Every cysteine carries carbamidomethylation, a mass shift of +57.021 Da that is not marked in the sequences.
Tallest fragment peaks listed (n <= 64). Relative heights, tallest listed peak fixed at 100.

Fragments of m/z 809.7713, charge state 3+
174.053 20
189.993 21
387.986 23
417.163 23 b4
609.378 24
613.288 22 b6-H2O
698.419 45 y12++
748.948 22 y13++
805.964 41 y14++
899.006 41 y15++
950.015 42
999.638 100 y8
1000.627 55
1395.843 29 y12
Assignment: EADTLTWNTPEGIPIKPLYLR
Certainty: probable
Also possible: -
PTMs: none; Formula: C112H175N27O33; Calculated mass: 2426.2846 Da; Bonds covered: 6 of 20; Protein: Probable methylmalonyl-CoA mutase, mitochondrial (mmcm-1, Q23381); Species: Caenorhabditis elegans; Observed mass: 2426.292 Da; Order taken from the database: E1-T4, L5-T6, P10-I13, P14-R21

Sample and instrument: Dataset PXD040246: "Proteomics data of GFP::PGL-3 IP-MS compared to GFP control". Derived from Caenorhabditis elegans. Experimental condition: material: embryos; treatment: heat stress (26 °C); extract: GFP-Trap immunoprecipitation. The peptides result from digestion with trypsin. Note that the data were acquired on Orbitrap Exploris 480 with HCD fragmentation.